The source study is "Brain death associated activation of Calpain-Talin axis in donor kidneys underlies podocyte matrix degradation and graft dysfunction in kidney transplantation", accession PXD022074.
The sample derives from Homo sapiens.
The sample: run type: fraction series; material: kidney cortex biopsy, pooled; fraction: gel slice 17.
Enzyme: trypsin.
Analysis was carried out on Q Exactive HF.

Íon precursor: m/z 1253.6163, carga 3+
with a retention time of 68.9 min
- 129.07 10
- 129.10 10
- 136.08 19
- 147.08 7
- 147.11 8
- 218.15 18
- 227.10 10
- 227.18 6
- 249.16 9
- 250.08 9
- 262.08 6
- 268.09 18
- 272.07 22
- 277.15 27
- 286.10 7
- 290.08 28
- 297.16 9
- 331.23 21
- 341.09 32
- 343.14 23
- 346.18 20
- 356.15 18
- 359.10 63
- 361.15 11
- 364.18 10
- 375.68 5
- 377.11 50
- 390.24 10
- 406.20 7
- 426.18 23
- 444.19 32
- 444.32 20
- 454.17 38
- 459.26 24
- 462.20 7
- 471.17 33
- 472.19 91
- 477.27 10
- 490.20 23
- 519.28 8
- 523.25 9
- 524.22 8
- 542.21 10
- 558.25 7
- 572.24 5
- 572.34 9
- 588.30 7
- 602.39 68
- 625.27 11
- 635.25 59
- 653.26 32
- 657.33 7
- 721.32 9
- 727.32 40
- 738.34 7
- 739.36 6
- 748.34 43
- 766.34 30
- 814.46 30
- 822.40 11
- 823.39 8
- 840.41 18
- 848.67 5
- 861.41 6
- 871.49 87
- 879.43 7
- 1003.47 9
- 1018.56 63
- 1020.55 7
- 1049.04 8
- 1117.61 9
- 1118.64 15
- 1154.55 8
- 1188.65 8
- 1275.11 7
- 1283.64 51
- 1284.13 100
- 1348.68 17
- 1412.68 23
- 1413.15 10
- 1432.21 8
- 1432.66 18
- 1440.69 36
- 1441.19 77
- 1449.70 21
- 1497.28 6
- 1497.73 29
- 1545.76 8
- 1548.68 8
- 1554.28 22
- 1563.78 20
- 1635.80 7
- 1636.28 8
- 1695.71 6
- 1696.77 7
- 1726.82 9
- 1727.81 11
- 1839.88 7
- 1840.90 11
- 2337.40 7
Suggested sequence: EC[+57.0215]SIYLIGGSIPEEDAGKLYNTC[+57.0215]AVFGPDGTLLAK
Reliability: 0.99
PTMs: carbamidomethylation on C2 and carbamidomethylation on C23 | Elemental formula: C166H260N40O55S2 | Theoretical neutral mass: 3757.8219 Da | Error: +1.4 ppm | Matched intensity: 68% | Bond coverage: 20 of 34 | Precursor neutral mass: 3757.827 Da
Identified fragments: 129.07 = int. AG, 129.10 = y1-H2O+, 136.08 = immonium Y, 147.11 = y1+, 218.15 = y2+, 227.10 = int. PE, 227.18 = int. LI, 249.16 = int. IY-CO, 262.08 = a2+, 272.07 = b2-H2O+, 277.15 = int. IY, 290.08 = b2+, 331.23 = y3+, 343.14 = int. C[+57.0215]SI-H2O, 346.18 = int. SIY-H2O, 356.15 = int. PEE, 359.10 = b3-H2O+, 361.15 = int. C[+57.0215]SI, 364.18 = int. SIY, 377.11 = b3+, 390.24 = int. IYL, 444.32 = y4+, 462.20 = a4+, 472.19 = b4-H2O+, 477.27 = int. SIYL, 490.20 = b4+, 524.22 = int. C[+57.0215]SIY, 542.21 = int. PEEDA, 602.39 = y6+, 635.25 = b5-H2O+, 653.26 = b5+, 738.34 = a6+, 748.34 = b6-H2O+, 766.34 = b6+, 814.46 = y8+, 861.41 = b7-H2O+, 871.49 = y9+, 879.43 = b7+, 1018.56 = y10+, 1117.61 = y11+, 1188.65 = y12+, 1275.11 = y24-NH3++, 1283.64 = y24++, 1284.13 = y24++ iso1, 1348.68 = y13+, 1432.21 = y28-NH3++, 1440.69 = y28++, 1441.19 = y28++ iso1, 1545.76 = y15-H2O+, 1563.78 = y15+, 1726.82 = y16+, 1727.81 = y16+ iso1